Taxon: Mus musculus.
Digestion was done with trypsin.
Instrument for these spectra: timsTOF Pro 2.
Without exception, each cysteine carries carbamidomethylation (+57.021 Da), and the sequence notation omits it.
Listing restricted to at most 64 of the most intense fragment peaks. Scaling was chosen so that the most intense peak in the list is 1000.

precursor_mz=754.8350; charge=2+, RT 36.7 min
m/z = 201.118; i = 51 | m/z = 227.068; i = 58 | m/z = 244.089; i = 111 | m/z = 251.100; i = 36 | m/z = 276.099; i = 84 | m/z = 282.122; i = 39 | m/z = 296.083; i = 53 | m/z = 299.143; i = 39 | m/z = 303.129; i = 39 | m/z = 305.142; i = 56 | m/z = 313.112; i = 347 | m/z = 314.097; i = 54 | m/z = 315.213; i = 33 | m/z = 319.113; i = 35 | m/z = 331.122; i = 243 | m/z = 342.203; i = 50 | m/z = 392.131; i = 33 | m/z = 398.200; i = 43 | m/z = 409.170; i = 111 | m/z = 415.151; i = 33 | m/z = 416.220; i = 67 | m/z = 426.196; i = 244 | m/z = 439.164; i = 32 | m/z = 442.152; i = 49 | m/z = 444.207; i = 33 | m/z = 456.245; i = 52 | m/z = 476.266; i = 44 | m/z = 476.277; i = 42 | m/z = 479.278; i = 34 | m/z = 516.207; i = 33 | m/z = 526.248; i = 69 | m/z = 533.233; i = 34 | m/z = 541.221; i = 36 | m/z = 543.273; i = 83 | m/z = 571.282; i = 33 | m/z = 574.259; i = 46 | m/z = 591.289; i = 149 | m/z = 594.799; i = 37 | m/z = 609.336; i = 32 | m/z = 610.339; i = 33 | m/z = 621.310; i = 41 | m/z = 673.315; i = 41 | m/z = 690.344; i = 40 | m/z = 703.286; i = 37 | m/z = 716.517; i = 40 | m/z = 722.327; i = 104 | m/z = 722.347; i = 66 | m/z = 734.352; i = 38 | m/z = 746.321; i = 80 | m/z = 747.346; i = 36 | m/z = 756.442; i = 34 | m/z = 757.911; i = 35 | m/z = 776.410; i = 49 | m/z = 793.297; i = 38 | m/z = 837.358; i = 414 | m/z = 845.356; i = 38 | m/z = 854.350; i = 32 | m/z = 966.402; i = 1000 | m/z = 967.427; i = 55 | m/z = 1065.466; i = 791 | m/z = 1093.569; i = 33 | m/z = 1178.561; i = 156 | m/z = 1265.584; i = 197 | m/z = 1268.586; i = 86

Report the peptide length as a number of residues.
A total of 13 residues.

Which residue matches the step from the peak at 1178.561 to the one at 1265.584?
The difference is 87.023, which corresponds to serine (S), residue mass 87.032.

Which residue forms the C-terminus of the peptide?
Arginine, R.

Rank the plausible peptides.
DQSLVEDMDAMVR
P(correct): 99%

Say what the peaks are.
227.068: b2-NH3; 244.089: b2; 303.129: a3; 313.112: b3-H2O; 314.097: b3-NH3; 331.122: b3; 342.203: internal LVE; 426.196: b4-H2O; 444.207: b4; 476.266: y4; 526.248: b5-NH3; 533.233: y9^2+; 543.273: b5; 574.259: y5-NH3; 591.289: y5; 722.327: y6; 746.321: parent-NH3^2+; 837.358: y7; 966.402: y8; 1065.466: y9; 1178.561: y10; 1265.584: y11